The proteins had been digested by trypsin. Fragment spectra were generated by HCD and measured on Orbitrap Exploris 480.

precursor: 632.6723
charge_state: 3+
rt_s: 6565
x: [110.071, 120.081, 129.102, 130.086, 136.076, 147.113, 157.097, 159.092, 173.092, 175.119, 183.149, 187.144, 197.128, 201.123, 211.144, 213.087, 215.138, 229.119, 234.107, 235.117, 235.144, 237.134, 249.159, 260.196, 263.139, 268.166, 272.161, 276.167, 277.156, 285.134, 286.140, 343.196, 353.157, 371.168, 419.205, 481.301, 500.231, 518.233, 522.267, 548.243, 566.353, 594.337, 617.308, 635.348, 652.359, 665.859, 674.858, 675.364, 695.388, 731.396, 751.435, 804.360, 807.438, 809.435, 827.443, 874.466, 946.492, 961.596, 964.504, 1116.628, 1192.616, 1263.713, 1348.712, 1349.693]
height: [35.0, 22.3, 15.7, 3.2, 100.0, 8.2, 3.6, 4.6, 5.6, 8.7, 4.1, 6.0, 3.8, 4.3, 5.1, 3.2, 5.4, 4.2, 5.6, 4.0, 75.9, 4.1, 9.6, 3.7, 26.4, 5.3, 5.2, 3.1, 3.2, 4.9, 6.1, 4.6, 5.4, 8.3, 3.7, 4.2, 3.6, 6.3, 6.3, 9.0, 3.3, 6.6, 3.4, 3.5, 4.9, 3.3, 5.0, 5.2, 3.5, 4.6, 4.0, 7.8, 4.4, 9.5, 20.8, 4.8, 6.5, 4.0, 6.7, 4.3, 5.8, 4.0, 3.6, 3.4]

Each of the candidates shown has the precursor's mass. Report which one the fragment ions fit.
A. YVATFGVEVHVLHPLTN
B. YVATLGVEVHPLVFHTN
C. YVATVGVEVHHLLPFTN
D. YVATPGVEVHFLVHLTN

B, namely YVATLGVEVHPLVFHTN.

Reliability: almost certain
Assigned peaks: 234.107 = y2, 371.168 = y3, 518.233 = y4, 617.308 = y5, 827.443 = y7, 964.504 = y8, 1192.616 = y10, 1348.712 = y12, 674.858 = y12++, 731.396 = y13++, 263.139 = b2, 353.157 = y3-H2O, 500.231 = y4-H2O, 809.435 = y7-H2O, 946.492 = y8-H2O, 665.859 = y12-H2O++, 235.144 = a2, 129.102 = internal-GV-CO, 157.097 = internal-GV, 173.092 = internal-AT, 183.149 = internal-PL-CO, 187.144 = internal-TL-CO, 197.128 = internal-TL-H2O, 201.123 = internal-VE-CO, 211.144 = internal-PL, 215.138 = internal-TL, 229.119 = internal-VE, 235.117 = internal-HP, 237.134 = internal-VH, 272.161 = internal-VAT, 285.134 = internal-FH, 286.140 = internal-GVE, 343.196 = internal-ATLG, 594.337 = internal-PLVFH, 695.388 = internal-PLVFHT, 110.071 = immonium H, 120.081 = immonium F, 136.076 = immonium Y, 675.364 = y12++ M+1